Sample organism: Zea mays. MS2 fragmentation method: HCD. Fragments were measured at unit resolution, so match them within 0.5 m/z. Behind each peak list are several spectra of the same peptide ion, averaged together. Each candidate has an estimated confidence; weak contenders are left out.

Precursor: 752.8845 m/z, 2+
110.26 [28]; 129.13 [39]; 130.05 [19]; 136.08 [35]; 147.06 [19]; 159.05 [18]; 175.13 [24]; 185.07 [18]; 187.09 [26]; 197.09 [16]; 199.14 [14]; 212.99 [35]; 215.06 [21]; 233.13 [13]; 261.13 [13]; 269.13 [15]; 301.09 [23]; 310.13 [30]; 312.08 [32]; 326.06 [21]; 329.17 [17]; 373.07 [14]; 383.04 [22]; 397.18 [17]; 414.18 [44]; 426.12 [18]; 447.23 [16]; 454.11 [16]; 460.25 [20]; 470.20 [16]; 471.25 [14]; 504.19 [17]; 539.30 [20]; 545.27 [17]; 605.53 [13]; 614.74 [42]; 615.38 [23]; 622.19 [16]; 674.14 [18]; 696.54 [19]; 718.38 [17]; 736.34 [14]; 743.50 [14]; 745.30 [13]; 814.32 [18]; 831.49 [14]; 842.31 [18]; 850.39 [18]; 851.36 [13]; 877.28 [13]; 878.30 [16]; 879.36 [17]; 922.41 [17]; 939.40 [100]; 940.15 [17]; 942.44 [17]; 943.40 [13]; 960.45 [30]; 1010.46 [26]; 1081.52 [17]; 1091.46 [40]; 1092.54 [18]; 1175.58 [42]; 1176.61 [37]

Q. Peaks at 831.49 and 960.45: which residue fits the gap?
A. They sit 128.96 apart, and that matches glutamate (E) (residue mass 129.04).

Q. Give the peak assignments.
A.
* 414.18 = b3
* 614.74 = y10^2
* 1091.46 = y9
* 129.13 = y1-H2O
* 136.08 = imm. Y
* 960.45 = y8
* 310.13 = y2
* 110.26 = imm. H
* 696.54 = y11^2
* 147.06 = y1
* 674.14 = b5
* 1092.54 = y9 M+1
* 718.38 = y6
* 942.44 = y8-H2O
* 545.27 = b4
* 504.19 = y4
* 447.23 = y3
* 831.49 = y7

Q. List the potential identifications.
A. LYHMEITLGHYK
Estimated probability: 99%

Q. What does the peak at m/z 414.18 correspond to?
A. m/z 414.18 is assigned as b3, that is, the first 3 residues (LYH), charge 1+.